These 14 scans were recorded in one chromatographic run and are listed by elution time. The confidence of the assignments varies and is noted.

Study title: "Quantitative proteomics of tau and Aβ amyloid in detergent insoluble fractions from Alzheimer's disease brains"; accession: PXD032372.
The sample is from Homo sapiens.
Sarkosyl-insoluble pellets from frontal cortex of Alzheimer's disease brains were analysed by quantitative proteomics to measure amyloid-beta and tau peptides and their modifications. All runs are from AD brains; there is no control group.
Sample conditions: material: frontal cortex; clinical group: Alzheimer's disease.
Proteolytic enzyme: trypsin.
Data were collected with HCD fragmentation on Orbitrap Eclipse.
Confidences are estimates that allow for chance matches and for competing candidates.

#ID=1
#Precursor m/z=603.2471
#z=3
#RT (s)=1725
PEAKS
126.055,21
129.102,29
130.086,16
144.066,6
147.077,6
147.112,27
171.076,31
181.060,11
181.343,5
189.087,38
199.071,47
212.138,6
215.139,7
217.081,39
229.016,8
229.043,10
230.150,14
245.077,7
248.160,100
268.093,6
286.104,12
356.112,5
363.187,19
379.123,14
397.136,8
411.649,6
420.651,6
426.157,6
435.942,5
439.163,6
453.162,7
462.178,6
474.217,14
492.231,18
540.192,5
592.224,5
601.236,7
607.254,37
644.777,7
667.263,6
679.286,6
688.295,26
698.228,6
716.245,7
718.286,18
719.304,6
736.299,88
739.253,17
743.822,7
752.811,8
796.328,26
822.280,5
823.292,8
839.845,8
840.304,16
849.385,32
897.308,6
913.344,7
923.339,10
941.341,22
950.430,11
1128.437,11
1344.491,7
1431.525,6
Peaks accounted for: none made
Plausible peptides: unassigned

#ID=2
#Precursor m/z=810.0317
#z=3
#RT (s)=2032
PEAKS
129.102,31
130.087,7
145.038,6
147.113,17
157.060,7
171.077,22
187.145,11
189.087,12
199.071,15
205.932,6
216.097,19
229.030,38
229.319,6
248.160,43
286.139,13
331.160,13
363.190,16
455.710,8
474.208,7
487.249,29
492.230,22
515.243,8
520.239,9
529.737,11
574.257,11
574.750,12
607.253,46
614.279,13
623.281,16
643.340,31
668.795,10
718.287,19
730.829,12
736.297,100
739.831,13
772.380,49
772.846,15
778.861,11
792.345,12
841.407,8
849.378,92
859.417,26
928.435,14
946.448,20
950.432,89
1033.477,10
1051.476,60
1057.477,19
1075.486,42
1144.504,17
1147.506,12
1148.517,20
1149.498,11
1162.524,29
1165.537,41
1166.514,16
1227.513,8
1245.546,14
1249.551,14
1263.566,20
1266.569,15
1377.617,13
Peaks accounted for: 736.297 y6, 849.378 y7, 950.432 y8, 1051.476 y9, 772.380 b7, 607.253 y5, 248.160 y2, 1075.486 b10, 1165.537 y10, 129.102 y1-H2O, 643.340 b6, 487.249 b5, 1162.524 b11, 859.417 b8, 492.230 y4, 171.077 ST-H2O internal, 1263.566 b12, 946.448 b9, 216.097 TN internal, 718.287 y6-H2O, 1057.477 b10-H2O, 147.113 y1, 1144.504 b11-H2O, 623.281 b12-H2O(2+), 363.190 y3, 1266.569 y11, 1245.546 b12-H2O, 1249.551 y11-NH3, 928.435 b9-H2O, 739.831 b14(2+), 331.160 b3, 286.139 K(+27.99)E internal, 1377.617 b13, 730.829 b14-H2O(2+), 1147.506 y10-H2O, 574.750 y10-NH3(2+), 189.087 ST internal, 529.737 b10-NH3(2+), 574.257 y10-H2O(2+), 1033.477 y9-H2O, 668.795 y12-NH3(2+), 841.407 b8-H2O, 130.087 y1-NH3
Plausible peptides:
* KSDGVK(+27.99)ESSESTNTTIEDEDTK [high]
Calculated mass: 2427.0773 Da; Matched intensity: 83%

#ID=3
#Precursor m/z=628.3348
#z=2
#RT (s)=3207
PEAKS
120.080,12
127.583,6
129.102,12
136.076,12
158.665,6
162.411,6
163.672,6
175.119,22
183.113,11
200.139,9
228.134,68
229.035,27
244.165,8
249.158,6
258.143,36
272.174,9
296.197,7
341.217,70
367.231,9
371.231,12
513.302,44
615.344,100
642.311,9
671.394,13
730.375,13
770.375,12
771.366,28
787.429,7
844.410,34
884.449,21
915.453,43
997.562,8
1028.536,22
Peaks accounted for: 615.344 y5, 341.217 b3, 228.134 b2, 915.453 y8, 844.410 y7, 175.119 y1, 1028.536 y9, 730.375 y6, 200.139 a2
Plausible peptides:
* LNLANDPTIER [very high]
Calculated mass: 1254.6568 Da; Matched intensity: 54%; Termini: one end was not made by the enzyme

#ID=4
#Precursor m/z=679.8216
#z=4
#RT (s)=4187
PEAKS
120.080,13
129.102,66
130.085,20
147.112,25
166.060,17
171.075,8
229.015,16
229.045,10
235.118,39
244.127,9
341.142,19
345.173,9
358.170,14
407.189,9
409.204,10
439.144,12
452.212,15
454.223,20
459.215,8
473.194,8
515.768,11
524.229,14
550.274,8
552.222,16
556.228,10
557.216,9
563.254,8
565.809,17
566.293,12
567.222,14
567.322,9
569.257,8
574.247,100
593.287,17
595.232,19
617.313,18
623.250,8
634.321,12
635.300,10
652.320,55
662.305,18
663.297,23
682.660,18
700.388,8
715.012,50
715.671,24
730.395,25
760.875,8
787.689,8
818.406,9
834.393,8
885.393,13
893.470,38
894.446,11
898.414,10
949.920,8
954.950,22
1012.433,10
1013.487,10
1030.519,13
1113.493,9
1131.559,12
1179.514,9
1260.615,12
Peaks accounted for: 574.247 b5, 129.102 y1-H2O, 715.012 y17(3+), 235.118 PH internal, 893.470 y7, 147.112 y1, 730.395 y6, 954.950 y15(2+), 130.085 y1-NH3, 617.313 y5, 682.660 y16(3+), 452.212 b8-H2O(2+), 358.170 DKN internal, 120.080 imm F, 1030.519 y8, 1260.615 y10, 566.293 y9(2+), 1131.559 y9, 515.768 y8(2+), 898.414 y14(2+), 556.228 b5-H2O, 1013.487 y8-NH3, 818.406 y13(2+), 244.127 DK internal, 557.216 b5-NH3, 345.173 b3, 459.215 b4, 473.194 DKND internal, 760.875 y12(2+)
Plausible peptides:
* TDKNDPHLC(+57.02)DFIETHYLNEQVK [very high]
Calculated mass: 2715.2599 Da; Matched intensity: 56%; Termini: one end was not made by the enzyme

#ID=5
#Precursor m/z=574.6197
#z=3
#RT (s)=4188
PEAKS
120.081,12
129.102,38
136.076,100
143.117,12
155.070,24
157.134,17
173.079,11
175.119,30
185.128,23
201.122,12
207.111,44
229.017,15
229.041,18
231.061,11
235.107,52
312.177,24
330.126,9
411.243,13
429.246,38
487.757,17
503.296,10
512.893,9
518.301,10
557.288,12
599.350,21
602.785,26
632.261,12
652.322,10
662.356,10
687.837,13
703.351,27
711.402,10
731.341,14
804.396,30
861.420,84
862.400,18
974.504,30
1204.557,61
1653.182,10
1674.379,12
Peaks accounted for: 136.076 imm Y, 861.420 b8, 1204.557 y10, 235.107 b2, 207.111 a2, 974.504 y8, 175.119 y1, 804.396 y6, 703.351 y5, 602.785 y10(2+), 312.177 y2, 185.128 AI internal, 157.134 AI-CO internal, 487.757 y8(2+), 687.837 y12(2+), 411.243 y3, 557.288 y4-NH3, 231.061 N(+0.98)D internal, 652.322 y11(2+), 518.301 b5, 330.126 VN(+0.98)D internal
Plausible peptides:
* YAIAVN(+0.98)DLGTEYVHR [high]
Calculated mass: 1720.8420 Da; Matched intensity: 68%

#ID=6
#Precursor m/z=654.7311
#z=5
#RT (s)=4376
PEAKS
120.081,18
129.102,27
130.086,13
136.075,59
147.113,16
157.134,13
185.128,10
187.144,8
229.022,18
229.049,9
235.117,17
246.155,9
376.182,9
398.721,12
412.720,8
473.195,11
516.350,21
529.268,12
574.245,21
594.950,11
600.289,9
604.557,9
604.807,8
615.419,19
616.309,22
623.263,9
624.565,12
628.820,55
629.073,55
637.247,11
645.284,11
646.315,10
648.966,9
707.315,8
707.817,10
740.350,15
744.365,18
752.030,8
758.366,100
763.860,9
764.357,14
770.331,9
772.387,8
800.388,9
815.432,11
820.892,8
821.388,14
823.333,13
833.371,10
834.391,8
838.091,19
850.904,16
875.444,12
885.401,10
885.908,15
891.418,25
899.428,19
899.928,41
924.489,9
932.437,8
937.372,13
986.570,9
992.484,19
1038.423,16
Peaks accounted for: 758.366 b7, 136.075 imm Y, 129.102 y1-H2O, 516.350 y4, 992.484 b9, 615.419 y5, 838.091 y20(3+), 120.081 imm F, 147.113 y1, 885.908 b15(2+) isotope, 740.350 b7-H2O, 821.388 b14(2+) isotope, 764.357 b13(2+), 130.086 y1-NH3, 157.134 a2, 815.432 y13(2+), 473.195 DKND internal, 885.401 b15(2+), 185.128 b2, 986.570 y8, 770.331 PHLC(+57.02)DF internal, 623.263 PHLC(+57.02)D internal, 820.892 b14(2+)
Plausible peptides:
* LATDKNDPHLC(+57.02)DFIETHYLNEQVK(+57.02)AIK [low]

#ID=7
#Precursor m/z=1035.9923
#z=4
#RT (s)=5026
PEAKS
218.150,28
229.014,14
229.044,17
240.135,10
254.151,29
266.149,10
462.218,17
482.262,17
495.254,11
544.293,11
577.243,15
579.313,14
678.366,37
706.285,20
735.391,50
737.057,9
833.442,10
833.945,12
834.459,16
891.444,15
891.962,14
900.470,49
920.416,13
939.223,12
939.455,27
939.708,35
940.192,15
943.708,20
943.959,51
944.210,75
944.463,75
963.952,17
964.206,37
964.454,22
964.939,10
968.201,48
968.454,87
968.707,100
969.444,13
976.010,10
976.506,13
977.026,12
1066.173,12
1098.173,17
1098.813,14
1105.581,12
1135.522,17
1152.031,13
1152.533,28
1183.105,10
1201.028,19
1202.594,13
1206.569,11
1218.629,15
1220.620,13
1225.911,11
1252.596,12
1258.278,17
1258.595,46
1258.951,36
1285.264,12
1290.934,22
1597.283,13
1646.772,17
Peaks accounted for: 968.707 y36(4+) 2nd isotope, 968.454 y36(4+) isotope, 968.201 y36(4+), 254.151 b3-H2O, 218.150 y2, 1152.533 y22-H3PO4(2+) isotope, 706.285 y6, 1201.028 y22(2+), 462.218 y4, 1258.278 y35(3+), 1135.522 y10, 577.243 y5, 1152.031 y22-H3PO4(2+), 920.416 y8, 1597.283 y30-H3PO4(2+), 1225.911 y34(3+), 1206.569 y11
Plausible peptides:
* GTLPPAALEPQTTVIHNPVDGIKESS(+79.97)DSANTTIEDEDAK [very low]
* GTLPPAALEPQTTVIHNPVDGIKES(+79.97)SDSANTTIEDEDAK [very low]
* GTLPPAALEPQTTVIHNPVDGIKESSDS(+79.97)ANTTIEDEDAK [very low]
The doubt is over which residue is modified.

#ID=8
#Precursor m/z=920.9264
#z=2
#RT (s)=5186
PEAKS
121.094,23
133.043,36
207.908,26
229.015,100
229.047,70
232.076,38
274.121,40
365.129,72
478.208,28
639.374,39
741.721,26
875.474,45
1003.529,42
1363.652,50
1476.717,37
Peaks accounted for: 365.129 y2, 1363.652 b14, 875.474 b10, 1003.529 b11, 274.121 LC(+57.02) internal, 232.076 C(+57.02)A internal, 1476.717 b15, 133.043 imm C(cam), 478.208 y3
Plausible peptides:
* GHPLGATGLAQC(+57.02)AELC(+57.02)W [high]
Calculated mass: 1839.8396 Da; Matched intensity: 58%; Termini: one end was not made by the enzyme

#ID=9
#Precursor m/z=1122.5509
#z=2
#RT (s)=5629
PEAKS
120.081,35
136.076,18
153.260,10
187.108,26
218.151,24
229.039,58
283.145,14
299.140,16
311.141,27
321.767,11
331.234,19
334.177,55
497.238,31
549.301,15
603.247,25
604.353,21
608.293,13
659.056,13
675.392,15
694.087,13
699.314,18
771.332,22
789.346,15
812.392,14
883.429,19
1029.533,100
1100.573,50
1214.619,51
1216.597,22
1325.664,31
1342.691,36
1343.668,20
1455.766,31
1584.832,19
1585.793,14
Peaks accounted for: 1029.533 y9, 334.177 b3, 1214.619 y11, 1100.573 y10, 1342.691 y12, 120.081 imm F, 1455.766 y13, 497.238 b4, 1325.664 y12-NH3, 311.141 FY internal, 187.108 b2, 603.247 FYYE internal, 218.151 y2, 771.332 b6-H2O, 604.353 y5, 331.234 y3, 1584.832 y14, 699.314 PEQAC(+57.02)L internal, 136.076 imm Y, 675.392 y6, 789.346 b6, 283.145 FY-CO internal
Plausible peptides:
* SVFYYEIQNAPEQAC(+57.02)LLAK [very high]
Calculated mass: 2243.0933 Da; Matched intensity: 74%; Termini: one end was not made by the enzyme

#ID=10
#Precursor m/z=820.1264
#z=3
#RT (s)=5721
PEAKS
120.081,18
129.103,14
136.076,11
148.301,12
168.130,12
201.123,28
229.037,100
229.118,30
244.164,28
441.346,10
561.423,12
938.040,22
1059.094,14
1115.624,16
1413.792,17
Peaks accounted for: 229.118 b2, 201.123 a2, 244.164 y2, 938.040 y17(2+), 120.081 imm F, 1115.624 y20(2+), 129.103 y1-H2O, 1059.094 y19(2+)
Plausible peptides:
* EVIELPVKHPELFEALGIAQ(+0.98)PK [very low]
* EVIELPVKHPELFEALGIAQPK isolated at M+1 [very low]
Either deamidation, or the instrument picked a heavier isotope.

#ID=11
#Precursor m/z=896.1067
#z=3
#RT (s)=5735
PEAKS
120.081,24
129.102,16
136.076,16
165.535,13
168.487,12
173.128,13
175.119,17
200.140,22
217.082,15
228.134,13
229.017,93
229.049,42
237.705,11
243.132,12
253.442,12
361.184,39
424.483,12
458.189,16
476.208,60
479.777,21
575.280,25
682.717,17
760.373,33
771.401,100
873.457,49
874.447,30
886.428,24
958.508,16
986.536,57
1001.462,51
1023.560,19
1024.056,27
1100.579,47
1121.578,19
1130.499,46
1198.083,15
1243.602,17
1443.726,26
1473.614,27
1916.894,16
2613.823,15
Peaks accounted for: 771.401 y7, 476.208 y4, 986.536 b8, 1001.462 y9, 873.457 b7, 1100.579 b9, 1130.499 y10, 361.184 y3, 760.373 b6, 1443.726 b12, 575.280 y5, 120.081 imm F, 886.428 y8, 200.140 IN-CO internal, 175.119 y1, 458.189 NIDD internal, 228.134 IN internal, 243.132 EL internal
Plausible peptides:
* VNNRFELINIDDLEDDPVVN(+0.98)GER [high]
Calculated mass: 2685.2882 Da; Matched intensity: 57%

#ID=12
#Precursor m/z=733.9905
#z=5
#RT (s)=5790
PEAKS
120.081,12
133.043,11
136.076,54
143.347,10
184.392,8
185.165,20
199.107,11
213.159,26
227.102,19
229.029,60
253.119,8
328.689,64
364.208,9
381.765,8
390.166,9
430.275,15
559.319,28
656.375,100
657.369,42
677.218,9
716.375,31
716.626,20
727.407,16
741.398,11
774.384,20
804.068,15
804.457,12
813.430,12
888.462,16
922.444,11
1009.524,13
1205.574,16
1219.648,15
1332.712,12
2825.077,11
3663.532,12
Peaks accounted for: 656.375 y6, 328.689 y6(2+), 136.076 imm Y, 559.319 y5, 213.159 b2, 185.165 a2, 774.384 y14(2+), 227.102 EP internal, 888.462 b24(3+), 727.407 y7, 430.275 y4, 120.081 imm F, 199.107 TP internal, 741.398 b13(2+), 133.043 imm C(cam), 390.166 PEY internal, 364.208 y7(2+)
Plausible peptides:
* IVISDFHLAKLEN(+0.98)GLIKEPC(+57.02)GTPEYLAPEVVGR [high]
Calculated mass: 3664.9175 Da; Matched intensity: 58%

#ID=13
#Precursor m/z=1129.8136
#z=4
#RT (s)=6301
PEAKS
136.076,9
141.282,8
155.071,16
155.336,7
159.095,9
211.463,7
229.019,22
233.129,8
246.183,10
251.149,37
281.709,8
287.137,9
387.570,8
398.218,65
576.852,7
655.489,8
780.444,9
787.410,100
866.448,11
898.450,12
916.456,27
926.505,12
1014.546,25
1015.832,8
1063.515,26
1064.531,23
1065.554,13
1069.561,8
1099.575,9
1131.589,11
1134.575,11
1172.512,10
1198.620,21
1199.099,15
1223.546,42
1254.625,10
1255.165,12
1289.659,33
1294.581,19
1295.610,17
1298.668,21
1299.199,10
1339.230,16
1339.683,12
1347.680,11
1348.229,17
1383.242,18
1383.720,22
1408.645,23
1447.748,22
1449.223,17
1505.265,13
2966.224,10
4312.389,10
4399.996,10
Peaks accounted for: 787.410 y7, 398.218 b3, 1223.546 y10, 251.149 b2, 1289.659 b23-NH3(2+), 916.456 y8, 1063.515 y9, 1014.546 b9, 1408.645 y12, 1447.748 b26(2+), 1294.581 y11, 1383.242 b25(2+), 898.450 y8-H2O, 1347.680 b24(2+), 1254.625 b22(2+), 246.183 y2, 287.137 TNA internal, 780.444 b7, 136.076 imm Y, 1069.561 b19(2+)
Plausible peptides:
* IHFPLATYAPVISAEK(+27.99)AYHEQLSVAEITNAC(+57.02)FEPANQMVK [very low]
* IHFPLATYAPVIS(+27.99)AEKAYHEQLSVAEITNAC(+57.02)FEPANQMVK [very low]
The doubt is over which residue is modified.

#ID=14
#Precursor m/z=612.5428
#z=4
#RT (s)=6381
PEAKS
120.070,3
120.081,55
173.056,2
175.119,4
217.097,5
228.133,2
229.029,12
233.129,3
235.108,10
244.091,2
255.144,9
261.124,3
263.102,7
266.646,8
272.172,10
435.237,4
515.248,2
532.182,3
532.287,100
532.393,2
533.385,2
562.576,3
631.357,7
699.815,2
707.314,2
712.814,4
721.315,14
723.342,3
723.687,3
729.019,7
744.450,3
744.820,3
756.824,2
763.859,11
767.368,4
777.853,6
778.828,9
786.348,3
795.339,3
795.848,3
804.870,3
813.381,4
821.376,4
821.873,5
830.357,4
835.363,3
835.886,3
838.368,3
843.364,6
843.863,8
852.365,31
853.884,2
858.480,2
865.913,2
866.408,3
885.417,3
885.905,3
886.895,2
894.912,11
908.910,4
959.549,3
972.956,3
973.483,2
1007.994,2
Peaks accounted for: none made
Plausible peptides: no reliable match